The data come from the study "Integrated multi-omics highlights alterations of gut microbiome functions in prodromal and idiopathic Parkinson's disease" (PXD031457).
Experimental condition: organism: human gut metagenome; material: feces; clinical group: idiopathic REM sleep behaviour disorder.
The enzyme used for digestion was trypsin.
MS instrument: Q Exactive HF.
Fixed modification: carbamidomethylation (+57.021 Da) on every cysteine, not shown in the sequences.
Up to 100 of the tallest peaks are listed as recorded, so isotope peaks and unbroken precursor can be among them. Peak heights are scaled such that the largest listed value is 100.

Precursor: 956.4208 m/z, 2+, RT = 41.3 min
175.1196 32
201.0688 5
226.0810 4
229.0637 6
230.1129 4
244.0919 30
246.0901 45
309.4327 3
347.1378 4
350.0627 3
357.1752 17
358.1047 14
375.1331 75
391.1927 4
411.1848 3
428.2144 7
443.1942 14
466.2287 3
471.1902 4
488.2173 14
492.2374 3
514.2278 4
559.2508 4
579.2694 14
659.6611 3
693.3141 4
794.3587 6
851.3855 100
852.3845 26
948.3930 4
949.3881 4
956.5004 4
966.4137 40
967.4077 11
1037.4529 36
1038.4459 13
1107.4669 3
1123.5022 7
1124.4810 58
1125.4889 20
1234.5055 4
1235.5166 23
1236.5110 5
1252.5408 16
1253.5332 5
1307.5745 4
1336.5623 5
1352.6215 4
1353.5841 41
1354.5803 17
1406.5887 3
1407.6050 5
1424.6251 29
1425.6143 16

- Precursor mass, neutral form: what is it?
  First m/z − 1.00728, then × 2: 1910.827 Da.

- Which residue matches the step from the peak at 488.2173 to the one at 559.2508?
  A gap of 71.0335 fits alanine (A), residue mass 71.0371.

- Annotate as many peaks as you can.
  y(1) = 175.1196, y(3) = 391.1927, y(4) = 492.2374, y(5) = 579.2694, y(6) = 693.3141, y(7) = 794.3587, y(8) = 851.3855, y(9) = 966.4137, y(10) = 1037.4529, y(11) = 1124.4810, y(12) = 1252.5408, y(13) = 1353.5841, y(14) = 1424.6251, b(2) = 246.0901, b(3) = 375.1331, b(4) = 488.2173, b(5) = 559.2508, y(9)-H2O = 948.3930, y(9)-NH3 = 949.3881, y(11)-NH3 = 1107.4669, y(12)-NH3 = 1235.5166, y(13)-NH3 = 1336.5623, y(14)-NH3 = 1407.6050, b(2)-NH3 = 229.0637, b(3)-NH3 = 358.1047, b(4)-NH3 = 471.1902, a(3) = 347.1378, int. NE-H2O = 226.0810, int. TQ = 230.1129, int. NE = 244.0919, int. NEL = 357.1752, int. NELA = 428.2144, y(8) iso1 = 852.3845, y(11) iso1 = 1125.4889, y(12)-NH3 iso1 = 1236.5110, y(12) iso1 = 1253.5332, y(13) iso1 = 1354.5803

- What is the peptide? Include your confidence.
  * MNELATQSAN(deam)GTNSTTDR - 99%

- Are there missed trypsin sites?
  No, none.

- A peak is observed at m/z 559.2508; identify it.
  The peak at m/z 559.2508 belongs to b(5), i.e. the first 5 residues (MNELA), charge 1+.